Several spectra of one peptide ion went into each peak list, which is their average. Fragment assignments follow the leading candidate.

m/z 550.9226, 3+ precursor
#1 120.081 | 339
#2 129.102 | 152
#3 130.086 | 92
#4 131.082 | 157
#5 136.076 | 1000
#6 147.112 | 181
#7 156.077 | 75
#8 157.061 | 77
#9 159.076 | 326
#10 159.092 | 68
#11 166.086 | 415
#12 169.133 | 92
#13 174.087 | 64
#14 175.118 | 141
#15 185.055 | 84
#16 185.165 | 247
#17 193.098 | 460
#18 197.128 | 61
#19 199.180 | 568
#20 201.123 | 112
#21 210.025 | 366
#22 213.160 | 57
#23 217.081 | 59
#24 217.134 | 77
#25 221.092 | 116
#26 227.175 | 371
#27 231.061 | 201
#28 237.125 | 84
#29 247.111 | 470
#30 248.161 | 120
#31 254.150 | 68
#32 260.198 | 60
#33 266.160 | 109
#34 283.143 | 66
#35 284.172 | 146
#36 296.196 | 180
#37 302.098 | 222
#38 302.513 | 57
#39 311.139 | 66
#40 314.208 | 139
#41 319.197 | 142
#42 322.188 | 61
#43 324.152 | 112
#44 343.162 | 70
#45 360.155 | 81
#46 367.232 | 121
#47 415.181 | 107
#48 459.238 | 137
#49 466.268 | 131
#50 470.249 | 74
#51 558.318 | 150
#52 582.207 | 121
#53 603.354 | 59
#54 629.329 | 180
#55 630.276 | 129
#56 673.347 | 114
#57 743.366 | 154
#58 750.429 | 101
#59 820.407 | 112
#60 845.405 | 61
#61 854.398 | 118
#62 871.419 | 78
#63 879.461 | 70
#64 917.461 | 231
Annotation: {"120.081": "F immonium", "129.102": "y1-H2O", "130.086": "y1-NH3", "136.076": "Y immonium", "147.112": "y1", "199.180": "a2", "227.175": "b2", "248.161": "y2", "302.098": "internal N[Deamidated]DA", "314.208": "a3", "319.197": "y3", "415.181": "internal IN[Deamidated]DA", "466.268": "y4", "629.329": "y5", "845.405": "y7"}
Rank 1: LIN[Deamidated]DAYDSEYFATK (99%)
Elemental formula: C75H107N15O27
Share of listed intensity explained: 36%
Protein: Glycerol kinase (glpK, P0A6F3)
Taxon: Escherichia coli

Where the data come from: Sample organism: Escherichia coli. Peptide fragmentation: HCD.